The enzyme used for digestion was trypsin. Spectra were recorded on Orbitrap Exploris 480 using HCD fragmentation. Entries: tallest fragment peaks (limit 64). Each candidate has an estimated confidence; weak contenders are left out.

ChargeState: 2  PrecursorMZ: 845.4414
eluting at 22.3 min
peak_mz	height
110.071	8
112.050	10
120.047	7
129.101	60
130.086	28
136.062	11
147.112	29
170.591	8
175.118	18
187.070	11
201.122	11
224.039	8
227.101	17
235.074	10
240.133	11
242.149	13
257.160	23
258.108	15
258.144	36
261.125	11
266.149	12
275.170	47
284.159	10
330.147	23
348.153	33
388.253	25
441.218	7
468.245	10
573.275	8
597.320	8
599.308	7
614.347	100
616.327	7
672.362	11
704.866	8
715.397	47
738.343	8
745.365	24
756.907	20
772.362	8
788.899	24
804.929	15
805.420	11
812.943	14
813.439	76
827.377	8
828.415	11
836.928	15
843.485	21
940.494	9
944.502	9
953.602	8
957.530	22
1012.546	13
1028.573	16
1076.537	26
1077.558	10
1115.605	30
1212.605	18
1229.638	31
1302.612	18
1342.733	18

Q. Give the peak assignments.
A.
147.112	y1 +K
275.170	y2 +Q
388.253	y3 +I
614.347	y5 +PE
715.397	y6 +T
843.485	y7 +K
957.530	y8 +N
1028.573	y9 +A
1115.605	y10 +S
1229.638	y11 +N
1342.733	y12 +L
788.899	y14(2+) +SM[Oxidation]
201.122	b2 +IS
348.153	b3 +M[Oxidation]
1076.537	b10
1302.612	b12 +PE
129.101	y1-18
130.086	y1-17
257.160	y2-18
258.144	y2-17
597.320	y5-17
940.494	y8-17
1212.605	y11-17
284.159	b3-64
330.147	b3-18
813.439	precursor-64(2+)
836.928	precursor-17(2+)
227.101	int PE
235.074	int SM[Oxidation]
242.149	int IQ
261.125	int M[Oxidation]L
468.245	int PEIQ

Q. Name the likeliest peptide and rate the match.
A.
1. ISM[Oxidation]LNSANKTPEIQK [99%]

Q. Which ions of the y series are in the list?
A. y1, y2, y3, y5, y6, y7, y8, y9, y10, y11, y12 and y14.

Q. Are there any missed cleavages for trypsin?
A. Yes: after K9 (1 in all).

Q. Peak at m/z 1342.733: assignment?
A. The signal at m/z 1342.733 is annotated y12: the last 12 residues (LNSANKTPEIQK), charge 1+.

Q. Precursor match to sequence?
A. The m/z should be 845.4456 in theory, so the error is -5.0 ppm.